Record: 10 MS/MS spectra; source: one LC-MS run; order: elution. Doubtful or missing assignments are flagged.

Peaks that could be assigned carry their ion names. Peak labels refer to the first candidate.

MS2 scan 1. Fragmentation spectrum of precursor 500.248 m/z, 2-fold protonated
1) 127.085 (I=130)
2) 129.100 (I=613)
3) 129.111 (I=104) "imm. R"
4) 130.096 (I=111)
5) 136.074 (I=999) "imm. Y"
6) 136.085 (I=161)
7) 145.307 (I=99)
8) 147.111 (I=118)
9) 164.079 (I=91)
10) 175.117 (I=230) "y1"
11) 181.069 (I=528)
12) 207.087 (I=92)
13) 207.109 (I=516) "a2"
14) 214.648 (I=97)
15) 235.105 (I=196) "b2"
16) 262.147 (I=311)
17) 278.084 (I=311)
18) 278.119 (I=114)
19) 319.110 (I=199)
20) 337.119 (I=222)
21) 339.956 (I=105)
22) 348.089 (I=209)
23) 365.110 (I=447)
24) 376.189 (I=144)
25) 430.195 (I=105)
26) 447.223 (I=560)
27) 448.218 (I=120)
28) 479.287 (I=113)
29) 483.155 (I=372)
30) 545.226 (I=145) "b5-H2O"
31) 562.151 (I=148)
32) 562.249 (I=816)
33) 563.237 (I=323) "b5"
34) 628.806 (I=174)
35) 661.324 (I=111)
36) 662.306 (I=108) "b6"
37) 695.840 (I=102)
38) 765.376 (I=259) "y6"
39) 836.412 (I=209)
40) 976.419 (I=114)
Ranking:
1) FSDNVVYR: 35%
2) YAGNDFKGK: 5%
Different peptides fit this precursor.

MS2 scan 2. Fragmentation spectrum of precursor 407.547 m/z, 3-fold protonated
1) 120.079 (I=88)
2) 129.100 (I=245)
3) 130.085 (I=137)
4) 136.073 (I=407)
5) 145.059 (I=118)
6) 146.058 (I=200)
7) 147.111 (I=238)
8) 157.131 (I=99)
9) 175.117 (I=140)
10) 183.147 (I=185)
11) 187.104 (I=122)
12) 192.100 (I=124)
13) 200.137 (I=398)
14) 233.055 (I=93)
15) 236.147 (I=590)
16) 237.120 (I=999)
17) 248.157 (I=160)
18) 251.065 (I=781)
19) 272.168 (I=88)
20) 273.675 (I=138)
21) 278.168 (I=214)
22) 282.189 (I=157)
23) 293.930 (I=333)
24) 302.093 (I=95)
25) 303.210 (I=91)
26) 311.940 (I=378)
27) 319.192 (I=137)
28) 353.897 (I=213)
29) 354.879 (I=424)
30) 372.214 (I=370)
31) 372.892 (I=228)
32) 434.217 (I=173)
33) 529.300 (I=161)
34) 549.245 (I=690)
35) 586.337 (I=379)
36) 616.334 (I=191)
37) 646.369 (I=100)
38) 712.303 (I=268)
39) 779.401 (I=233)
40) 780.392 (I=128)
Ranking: unknown

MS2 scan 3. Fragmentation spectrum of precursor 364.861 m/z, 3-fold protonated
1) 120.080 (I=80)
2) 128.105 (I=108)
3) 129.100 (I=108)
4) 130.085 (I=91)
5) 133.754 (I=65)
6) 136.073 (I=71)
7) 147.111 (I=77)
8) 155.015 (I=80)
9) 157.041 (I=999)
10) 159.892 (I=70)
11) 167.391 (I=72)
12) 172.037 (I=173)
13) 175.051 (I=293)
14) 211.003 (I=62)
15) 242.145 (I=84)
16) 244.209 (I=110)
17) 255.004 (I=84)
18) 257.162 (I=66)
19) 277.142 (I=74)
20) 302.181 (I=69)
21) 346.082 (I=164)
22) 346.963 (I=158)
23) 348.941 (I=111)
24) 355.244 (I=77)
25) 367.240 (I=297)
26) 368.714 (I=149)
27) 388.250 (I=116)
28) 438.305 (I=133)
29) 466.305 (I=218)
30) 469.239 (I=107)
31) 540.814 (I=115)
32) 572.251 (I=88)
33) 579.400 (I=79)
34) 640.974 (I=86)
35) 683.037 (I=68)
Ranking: none found

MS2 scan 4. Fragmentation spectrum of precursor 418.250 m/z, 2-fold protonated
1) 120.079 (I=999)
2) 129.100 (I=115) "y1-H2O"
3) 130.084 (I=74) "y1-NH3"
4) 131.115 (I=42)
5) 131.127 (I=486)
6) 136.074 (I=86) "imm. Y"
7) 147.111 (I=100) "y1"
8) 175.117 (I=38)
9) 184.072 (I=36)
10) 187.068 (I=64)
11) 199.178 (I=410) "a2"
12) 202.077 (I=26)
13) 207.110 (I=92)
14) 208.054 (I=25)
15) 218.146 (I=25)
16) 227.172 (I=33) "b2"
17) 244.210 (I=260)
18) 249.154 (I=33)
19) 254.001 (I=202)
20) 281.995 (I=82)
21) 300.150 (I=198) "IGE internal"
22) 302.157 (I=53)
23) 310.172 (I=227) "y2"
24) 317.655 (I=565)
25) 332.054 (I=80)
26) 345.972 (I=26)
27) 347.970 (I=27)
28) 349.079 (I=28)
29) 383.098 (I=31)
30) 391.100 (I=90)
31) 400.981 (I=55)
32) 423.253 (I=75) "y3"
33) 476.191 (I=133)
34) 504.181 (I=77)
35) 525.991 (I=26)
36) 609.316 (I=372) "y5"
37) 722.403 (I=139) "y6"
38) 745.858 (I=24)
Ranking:
1) LIGELYK: 85%
Calculated monoisotopic mass: 834.4851 Da | Order not fixed by the main ion series: G3-E4

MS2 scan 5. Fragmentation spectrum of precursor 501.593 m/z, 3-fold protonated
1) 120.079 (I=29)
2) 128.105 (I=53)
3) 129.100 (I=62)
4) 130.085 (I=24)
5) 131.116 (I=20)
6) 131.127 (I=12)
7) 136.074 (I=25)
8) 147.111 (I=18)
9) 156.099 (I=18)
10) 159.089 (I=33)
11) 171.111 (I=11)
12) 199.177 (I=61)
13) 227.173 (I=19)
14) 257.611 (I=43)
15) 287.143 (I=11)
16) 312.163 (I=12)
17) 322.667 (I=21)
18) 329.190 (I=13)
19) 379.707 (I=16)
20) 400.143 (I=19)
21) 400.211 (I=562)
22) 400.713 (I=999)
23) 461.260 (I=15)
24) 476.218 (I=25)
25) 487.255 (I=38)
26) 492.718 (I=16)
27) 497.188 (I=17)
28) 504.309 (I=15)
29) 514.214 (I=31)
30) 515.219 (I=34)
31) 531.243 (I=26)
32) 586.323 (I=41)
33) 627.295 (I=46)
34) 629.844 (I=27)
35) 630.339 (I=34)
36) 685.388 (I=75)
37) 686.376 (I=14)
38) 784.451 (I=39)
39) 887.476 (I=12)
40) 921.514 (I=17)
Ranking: unassigned

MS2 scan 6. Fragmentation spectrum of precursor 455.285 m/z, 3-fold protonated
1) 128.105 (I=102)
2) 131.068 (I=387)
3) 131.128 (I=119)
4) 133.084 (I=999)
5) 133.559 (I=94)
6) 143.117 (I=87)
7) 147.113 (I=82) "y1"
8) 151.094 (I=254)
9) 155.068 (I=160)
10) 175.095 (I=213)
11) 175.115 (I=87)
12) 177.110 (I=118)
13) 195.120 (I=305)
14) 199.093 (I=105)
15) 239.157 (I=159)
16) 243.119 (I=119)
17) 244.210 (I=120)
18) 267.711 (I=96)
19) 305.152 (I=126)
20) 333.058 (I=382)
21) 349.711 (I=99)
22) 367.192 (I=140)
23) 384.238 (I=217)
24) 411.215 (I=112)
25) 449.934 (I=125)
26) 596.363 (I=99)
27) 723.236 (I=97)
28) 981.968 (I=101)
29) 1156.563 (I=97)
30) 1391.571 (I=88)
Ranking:
1) (ac)-AGSNILHKIKLK: 25%

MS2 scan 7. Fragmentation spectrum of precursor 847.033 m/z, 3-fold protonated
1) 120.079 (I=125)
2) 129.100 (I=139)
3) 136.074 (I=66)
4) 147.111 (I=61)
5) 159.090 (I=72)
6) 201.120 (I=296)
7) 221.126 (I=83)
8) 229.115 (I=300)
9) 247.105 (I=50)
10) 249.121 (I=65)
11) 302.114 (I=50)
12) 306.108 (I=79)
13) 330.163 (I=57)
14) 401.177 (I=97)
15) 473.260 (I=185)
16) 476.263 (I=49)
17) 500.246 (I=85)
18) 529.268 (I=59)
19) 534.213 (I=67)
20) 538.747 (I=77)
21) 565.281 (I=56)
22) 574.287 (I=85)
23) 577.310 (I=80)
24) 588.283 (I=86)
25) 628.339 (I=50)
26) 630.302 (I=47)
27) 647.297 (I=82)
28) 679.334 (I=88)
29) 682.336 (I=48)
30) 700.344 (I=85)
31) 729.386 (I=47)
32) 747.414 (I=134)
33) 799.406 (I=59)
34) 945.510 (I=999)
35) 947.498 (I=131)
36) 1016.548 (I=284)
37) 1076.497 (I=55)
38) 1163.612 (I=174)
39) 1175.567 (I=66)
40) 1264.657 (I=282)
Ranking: no peptide assigned

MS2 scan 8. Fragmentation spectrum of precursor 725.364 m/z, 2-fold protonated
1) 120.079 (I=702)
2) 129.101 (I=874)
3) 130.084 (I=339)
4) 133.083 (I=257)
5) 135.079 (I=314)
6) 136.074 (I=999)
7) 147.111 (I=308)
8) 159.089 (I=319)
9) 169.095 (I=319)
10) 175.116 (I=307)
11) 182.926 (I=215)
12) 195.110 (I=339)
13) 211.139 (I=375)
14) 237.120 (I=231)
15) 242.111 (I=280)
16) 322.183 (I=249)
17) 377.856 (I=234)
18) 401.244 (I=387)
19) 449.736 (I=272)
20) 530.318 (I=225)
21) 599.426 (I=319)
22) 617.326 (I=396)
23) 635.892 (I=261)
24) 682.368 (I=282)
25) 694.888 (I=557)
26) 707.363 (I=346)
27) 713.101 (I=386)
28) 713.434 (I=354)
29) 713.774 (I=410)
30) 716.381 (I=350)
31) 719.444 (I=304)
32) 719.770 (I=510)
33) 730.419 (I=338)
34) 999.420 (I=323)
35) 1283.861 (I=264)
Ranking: none found

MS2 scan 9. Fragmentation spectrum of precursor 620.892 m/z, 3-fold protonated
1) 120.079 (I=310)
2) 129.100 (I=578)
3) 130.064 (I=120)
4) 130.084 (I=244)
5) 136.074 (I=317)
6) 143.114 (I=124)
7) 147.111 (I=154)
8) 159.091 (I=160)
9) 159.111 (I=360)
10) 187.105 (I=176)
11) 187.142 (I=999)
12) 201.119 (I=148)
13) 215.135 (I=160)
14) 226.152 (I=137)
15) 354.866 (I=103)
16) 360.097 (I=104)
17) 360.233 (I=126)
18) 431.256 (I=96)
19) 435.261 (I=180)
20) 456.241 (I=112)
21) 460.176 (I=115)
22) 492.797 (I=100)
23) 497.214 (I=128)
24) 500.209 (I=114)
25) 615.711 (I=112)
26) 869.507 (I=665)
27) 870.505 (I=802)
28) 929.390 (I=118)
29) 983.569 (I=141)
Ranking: unknown

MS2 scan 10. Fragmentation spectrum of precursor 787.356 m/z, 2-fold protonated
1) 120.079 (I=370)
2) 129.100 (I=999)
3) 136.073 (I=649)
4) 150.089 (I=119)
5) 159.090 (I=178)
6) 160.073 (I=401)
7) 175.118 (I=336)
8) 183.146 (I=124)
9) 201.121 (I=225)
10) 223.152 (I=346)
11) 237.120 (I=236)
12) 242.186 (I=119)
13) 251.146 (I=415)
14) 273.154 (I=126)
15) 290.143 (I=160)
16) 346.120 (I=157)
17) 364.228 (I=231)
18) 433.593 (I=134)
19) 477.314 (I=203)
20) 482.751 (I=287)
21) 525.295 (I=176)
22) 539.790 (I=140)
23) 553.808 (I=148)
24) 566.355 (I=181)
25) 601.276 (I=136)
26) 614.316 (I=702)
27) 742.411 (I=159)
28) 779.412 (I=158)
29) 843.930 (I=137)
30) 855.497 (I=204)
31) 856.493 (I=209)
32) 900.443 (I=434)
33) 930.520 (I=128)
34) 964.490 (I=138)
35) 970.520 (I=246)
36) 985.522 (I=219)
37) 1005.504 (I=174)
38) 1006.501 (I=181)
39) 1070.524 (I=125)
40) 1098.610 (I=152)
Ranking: no confident match

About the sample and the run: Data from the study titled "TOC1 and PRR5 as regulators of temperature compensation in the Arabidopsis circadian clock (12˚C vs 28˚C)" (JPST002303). Sample from Arabidopsis thaliana. Enzyme: trypsin. Peptides were fragmented with HCD and the spectra were recorded on Orbitrap Exploris 480.